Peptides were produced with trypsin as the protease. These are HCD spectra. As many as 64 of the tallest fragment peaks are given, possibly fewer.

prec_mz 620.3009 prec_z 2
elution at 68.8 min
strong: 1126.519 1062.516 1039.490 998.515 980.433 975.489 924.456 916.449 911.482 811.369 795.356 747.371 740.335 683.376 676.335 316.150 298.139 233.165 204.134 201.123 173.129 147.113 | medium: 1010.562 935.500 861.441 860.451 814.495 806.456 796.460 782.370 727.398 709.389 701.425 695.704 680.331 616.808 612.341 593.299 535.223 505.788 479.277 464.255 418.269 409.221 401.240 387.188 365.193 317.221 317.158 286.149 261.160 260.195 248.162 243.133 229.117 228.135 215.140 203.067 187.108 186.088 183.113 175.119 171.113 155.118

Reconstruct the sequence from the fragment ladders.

The neutral mass is 1238.587 Da for the 2+ precursor at m/z 620.3009.

y series, reading in from the C-terminus, initial value water plus a proton (19.018):
y1 147.113: +128.095 = K
y2 260.195: +113.082 = L/I
y3 317.221: +57.026 = G
y4 464.255: +147.034 = M(+15.99)
y5 593.299: +129.044 = E
y6 740.335: +147.036 = M(+15.99)
y7 811.369: +71.034 = A
y8 924.456: +113.087 = L/I
y9 1039.490: +115.034 = D
y10 1126.519: +87.029 = S
The gap from the last y ion to the whole peptide (MH+) is 113.08, which corresponds to L/I

b series, reading in from the N-terminus, initial value a proton (1.007):
b2 201.123: +200.116 = perhaps L/I + S, or T + V (order unknown)
b3 316.150: +115.027 = D

LSDLAM[Oxidation]EM[Oxidation]GLK, calculated mass 1238.589 Da, is the peptide that was matched. Telling L from I takes more than these masses.

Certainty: near certain, 99%
What each peak is:
147.113	y1
260.195	y2
317.221	y3
464.255	y4
593.299	y5
740.335	y6
811.369	y7
924.456	y8
1039.490	y9
1126.519	y10
201.123	b2
316.150	b3
676.335	y6-CH4SO
747.371	y7-CH4SO
975.489	y9-CH4SO
1062.516	y10-CH4SO
183.113	b2-H2O
298.139	b3-H2O
173.129	a2
387.188	SDLA internal